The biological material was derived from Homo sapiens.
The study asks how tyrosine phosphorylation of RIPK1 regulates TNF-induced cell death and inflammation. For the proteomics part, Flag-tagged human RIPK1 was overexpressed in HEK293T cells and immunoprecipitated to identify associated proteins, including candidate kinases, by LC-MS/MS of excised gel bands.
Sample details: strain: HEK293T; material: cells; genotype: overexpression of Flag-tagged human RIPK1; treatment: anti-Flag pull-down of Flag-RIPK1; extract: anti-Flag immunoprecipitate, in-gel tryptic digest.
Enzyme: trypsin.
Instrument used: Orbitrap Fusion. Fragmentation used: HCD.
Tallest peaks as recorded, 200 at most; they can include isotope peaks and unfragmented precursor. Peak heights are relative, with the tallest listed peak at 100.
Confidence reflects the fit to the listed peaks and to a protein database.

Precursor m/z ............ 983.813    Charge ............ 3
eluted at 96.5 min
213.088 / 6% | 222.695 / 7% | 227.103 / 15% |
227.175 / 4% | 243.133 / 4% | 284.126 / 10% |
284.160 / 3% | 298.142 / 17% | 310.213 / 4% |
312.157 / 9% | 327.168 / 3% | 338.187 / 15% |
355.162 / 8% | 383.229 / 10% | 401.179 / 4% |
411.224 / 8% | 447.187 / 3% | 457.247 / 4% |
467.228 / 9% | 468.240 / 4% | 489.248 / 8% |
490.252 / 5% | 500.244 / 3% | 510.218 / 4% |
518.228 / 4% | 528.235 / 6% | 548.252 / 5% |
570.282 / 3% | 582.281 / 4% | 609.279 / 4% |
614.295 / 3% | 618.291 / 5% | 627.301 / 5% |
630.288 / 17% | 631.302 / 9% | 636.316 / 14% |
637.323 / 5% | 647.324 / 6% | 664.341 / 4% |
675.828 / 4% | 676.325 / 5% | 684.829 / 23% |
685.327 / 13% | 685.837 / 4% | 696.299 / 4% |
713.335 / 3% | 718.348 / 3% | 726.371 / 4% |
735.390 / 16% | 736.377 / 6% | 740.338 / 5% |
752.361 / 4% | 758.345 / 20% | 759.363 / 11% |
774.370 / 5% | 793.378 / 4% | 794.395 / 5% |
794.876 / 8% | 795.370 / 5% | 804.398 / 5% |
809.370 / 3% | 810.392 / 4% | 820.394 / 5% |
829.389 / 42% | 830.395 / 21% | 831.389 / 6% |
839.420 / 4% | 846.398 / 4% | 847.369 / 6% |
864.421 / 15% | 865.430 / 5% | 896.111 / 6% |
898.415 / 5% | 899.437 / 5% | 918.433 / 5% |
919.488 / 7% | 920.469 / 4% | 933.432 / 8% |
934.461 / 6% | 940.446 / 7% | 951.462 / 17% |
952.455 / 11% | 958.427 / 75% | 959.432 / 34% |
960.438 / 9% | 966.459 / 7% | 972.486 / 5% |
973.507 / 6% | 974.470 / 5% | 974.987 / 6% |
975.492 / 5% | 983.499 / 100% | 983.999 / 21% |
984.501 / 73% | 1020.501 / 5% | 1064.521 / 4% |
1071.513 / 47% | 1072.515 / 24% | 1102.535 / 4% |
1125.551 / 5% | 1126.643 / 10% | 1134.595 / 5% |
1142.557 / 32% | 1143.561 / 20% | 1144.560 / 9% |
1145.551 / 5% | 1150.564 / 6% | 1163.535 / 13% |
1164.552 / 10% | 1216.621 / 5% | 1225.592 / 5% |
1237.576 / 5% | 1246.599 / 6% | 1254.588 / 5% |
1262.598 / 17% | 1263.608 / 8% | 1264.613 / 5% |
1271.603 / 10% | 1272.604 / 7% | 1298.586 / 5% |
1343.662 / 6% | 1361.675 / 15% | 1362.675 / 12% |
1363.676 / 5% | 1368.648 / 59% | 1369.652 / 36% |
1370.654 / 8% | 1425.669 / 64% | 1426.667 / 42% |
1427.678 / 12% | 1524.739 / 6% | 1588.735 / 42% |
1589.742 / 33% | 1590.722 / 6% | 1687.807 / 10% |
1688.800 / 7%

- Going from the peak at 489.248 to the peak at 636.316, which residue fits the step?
  The two peaks differ by 147.068; this matches phenylalanine (F), residue mass 147.068.

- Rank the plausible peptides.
  AAAQFFVESPDVVYGPEAIEAQYEYR
Reliability: 0.99

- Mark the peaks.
  y2 (338.19), y3 (467.23), y4 (630.29), y5 (758.35), y6 (829.39), y7 (958.43), y8 (1071.51), y9 (1142.56), y10 (1271.60), y11 (1368.65), y11 2+ (684.83), y12 (1425.67), y12 2+ (713.34), y13 (1588.74), y13 2+ (794.88), y14 (1687.81), b5 (489.25), b6 (636.32), b7 (735.39), b8 (864.42), b9 (951.46), b11 (1163.54), b12 (1262.60), b13 (1361.68), b14 (1524.74), y5-H2O (740.34), y10-NH3 (1254.59), y10-H2O 2+ (627.30), y11-H2O 2+ (675.83), y11-NH3 2+ (676.33), b7-NH3 (718.35), b13-H2O (1343.66), int. PD (213.09), int. PE (227.10), int. IE (243.13), int. GPE (284.13), int. PEA (298.14), int. PDV (312.16), int. GPEA (355.16), int. PDVV (411.22), int. YGPE (447.19), b5 M+1 (490.25), b6 M+1 (637.32), y11 2+ M+1 (685.33), y6 M+1 (830.40), b8 M+1 (865.43), y7 M+1 (959.43), y7 M+2 (960.44), y8 M+1 (1072.52), y9 M+1 (1143.56), y9 M+2 (1144.56), b12 M+1 (1263.61), b12 M+2 (1264.61), y10 M+1 (1272.60), b13 M+1 (1362.68), b13 M+2 (1363.68), y11 M+1 (1369.65), y11 M+2 (1370.65), y12 M+1 (1426.67), y12 M+2 (1427.68), y13 M+1 (1589.74), y14 M+1 (1688.80)